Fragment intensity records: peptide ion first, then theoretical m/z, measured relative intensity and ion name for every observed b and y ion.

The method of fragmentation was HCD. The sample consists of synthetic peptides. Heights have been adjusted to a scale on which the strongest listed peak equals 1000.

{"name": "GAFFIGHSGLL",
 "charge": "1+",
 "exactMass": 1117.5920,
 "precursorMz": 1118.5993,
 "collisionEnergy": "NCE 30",
 "Mz": [276.134, 389.239, 423.203, 526.298, 583.320, 593.308, 696.404, 730.367, 817.399, 843.472, 874.421, 987.505, 990.541],
 "I": [730, 80, 470, 930, 1000, 110, 240, 830, 680, 200, 420, 590, 120],
 "assignment": ["b(3)+", "y(4)+", "b(4)+", "y(5)+", "y(6)+", "b(6)+", "y(7)+", "b(7)+", "b(8)+", "y(8)+", "b(9)+", "b(10)+", "y(9)+"]}

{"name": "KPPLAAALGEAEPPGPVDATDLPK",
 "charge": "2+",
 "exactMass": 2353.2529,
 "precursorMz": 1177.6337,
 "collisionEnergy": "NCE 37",
 "Mz": [147.113, 226.155, 244.166, 323.208, 357.250, 436.292, 472.277, 507.329, 573.324, 578.366, 644.361, 649.403, 759.388, 762.487, 819.509, 891.475, 948.551, 955.509, 1012.531, 1019.588, 1109.584, 1148.631, 1206.636, 1245.684, 1335.679, 1399.758, 1406.716, 1592.780],
 "I": [170, 360, 1000, 90, 180, 50, 70, 80, 90, 100, 180, 140, 100, 170, 60, 90, 120, 80, 110, 140, 120, 470, 540, 50, 20, 50, 30, 20],
 "assignment": ["y(1)+", "b(2)+", "y(2)+", "b(3)+", "y(3)+", "b(4)+", "y(4)+", "b(5)+", "y(5)+", "b(6)+", "y(6)+", "b(7)+", "y(7)+", "b(8)+", "b(9)+", "b(19)++", "b(10)+", "y(9)+", "y(10)+", "b(11)+", "y(11)+", "b(12)+", "y(12)+", "b(13)+", "y(13)+", "b(15)+", "y(14)+", "y(16)+"]}

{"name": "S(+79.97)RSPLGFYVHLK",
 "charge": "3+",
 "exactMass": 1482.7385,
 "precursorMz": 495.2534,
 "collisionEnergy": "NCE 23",
 "Mz": [147.113, 248.666, 254.599, 260.197, 311.141, 330.197, 339.652, 397.256, 403.732, 411.139, 413.186, 432.242, 494.718, 496.324, 508.192, 612.782, 621.276, 659.388, 669.324, 678.297, 806.456, 825.365, 863.477, 976.561, 988.429],
 "I": [80, 50, 130, 90, 90, 320, 100, 160, 490, 100, 130, 580, 70, 520, 200, 120, 300, 1000, 120, 710, 220, 270, 930, 30, 50],
 "assignment": ["y(1)+", "y(4)++", "b(4)++", "y(2)+", "b(5)++", "y(5)++", "b(6)++", "y(3)+", "y(6)++", "b(3)+", "b(7)++", "y(7)++", "b(8)++", "y(4)+", "b(4)+", "b(10)++", "b(5)+", "y(5)+", "b(11)++", "b(6)+", "y(6)+", "b(7)+", "y(7)+", "y(8)+", "b(8)+"]}

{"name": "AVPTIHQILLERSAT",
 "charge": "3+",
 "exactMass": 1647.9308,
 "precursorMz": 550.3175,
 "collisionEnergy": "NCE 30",
 "Mz": [120.066, 171.113, 338.685, 395.227, 434.236, 563.278, 584.328, 640.870, 676.362, 691.394, 739.920, 789.446, 902.531, 1030.589, 1167.648],
 "I": [80, 270, 30, 30, 70, 220, 190, 100, 430, 150, 1000, 360, 140, 110, 60],
 "assignment": ["y(1)+", "b(2)+", "y(6)++", "y(7)++", "y(4)+", "y(5)+", "y(10)++", "y(11)++", "y(6)+", "y(12)++", "y(13)++", "y(7)+", "y(8)+", "y(9)+", "y(10)+"]}

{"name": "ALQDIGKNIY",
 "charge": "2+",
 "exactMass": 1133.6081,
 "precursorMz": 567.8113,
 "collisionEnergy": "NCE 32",
 "Mz": [182.081, 185.128, 295.165, 313.187, 409.208, 420.732, 428.214, 475.751, 537.303, 541.298, 594.325, 598.320, 707.409, 726.414, 822.436, 840.457, 950.494, 953.541],
 "I": [920, 490, 100, 180, 50, 30, 470, 50, 130, 240, 590, 120, 250, 200, 580, 1000, 130, 260],
 "assignment": ["y(1)+", "b(2)+", "y(2)+", "b(3)+", "y(3)+", "b(8)++", "b(4)+", "y(8)++", "y(4)+", "b(5)+", "y(5)+", "b(6)+", "y(6)+", "b(7)+", "y(7)+", "b(8)+", "y(8)+", "b(9)+"]}

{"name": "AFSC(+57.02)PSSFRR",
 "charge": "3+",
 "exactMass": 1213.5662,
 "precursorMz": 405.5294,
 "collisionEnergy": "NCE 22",
 "Mz": [219.113, 375.206, 455.222, 498.738, 572.272],
 "I": [60, 90, 70, 1000, 130],
 "assignment": ["b(2)+", "y(6)++", "y(7)++", "y(8)++", "y(9)++"]}